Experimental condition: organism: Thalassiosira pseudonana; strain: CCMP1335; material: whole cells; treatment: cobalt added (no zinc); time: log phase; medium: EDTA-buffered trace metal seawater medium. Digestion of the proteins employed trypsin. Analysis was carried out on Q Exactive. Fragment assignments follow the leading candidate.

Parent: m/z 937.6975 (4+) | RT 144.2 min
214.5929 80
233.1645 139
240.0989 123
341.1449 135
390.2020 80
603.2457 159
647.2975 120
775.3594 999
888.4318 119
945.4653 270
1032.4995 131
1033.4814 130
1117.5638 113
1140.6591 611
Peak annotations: 390.2020: y3; 647.2975: y5; 775.3594: y7; 888.4318: y8; 945.4653: y9; 1032.4995: y10; 233.1645: a2; 341.1449: internal DPQ; 603.2457: internal PQDFD
Candidates: {"FIDPQDFDFATLDENIHLVEQDLSGLGAEQQDK": "toss-up"}
Precursor neutral mass: 3746.761 Da